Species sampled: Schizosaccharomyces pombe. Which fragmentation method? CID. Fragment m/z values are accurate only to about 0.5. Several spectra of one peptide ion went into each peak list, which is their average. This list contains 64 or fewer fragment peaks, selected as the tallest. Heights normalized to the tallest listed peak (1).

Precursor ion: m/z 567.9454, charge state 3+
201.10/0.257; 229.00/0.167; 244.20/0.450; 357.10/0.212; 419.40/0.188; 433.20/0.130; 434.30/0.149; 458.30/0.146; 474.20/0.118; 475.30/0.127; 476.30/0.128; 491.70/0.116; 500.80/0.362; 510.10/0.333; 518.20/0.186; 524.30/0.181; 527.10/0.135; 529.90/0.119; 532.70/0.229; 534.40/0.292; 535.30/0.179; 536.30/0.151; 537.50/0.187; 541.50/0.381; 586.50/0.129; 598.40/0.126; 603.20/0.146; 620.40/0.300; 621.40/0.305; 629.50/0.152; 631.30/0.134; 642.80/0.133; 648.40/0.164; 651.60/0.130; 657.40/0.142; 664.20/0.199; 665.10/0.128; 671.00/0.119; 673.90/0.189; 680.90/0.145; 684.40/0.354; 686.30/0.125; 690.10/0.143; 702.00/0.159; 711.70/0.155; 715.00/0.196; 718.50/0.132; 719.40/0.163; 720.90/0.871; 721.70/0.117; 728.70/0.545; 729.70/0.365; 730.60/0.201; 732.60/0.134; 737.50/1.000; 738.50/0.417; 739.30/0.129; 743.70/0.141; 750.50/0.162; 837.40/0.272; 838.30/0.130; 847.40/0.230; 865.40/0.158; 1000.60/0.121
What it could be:
  DLSEASVYSEYTIPK | 99%
Modifications: none; Calculated mass: 1700.8145 Da; Bond coverage: 10 of 14; Protein match: Small ribosomal subunit protein eS26B (rps2602, Q9UTG4); Residues whose order the peaks leave open: D1-L2, S3-E4, A5-S6, P14-K15
Fragment assignments: 201.10 = a2; 229.00 = b2; 244.20 = y2; 357.10 = y3; 419.40 = y7++; 433.20 = b8++; 458.30 = y4; 500.80 = y8++; 541.50 = b10++; 603.20 = b6; 621.40 = y5; 629.50 = y11++; 720.90 = b13-H2O++; 737.50 = y13++; 750.50 = y6; 837.40 = y7; 838.30 = y7 13C; 865.40 = b8; 1000.60 = y8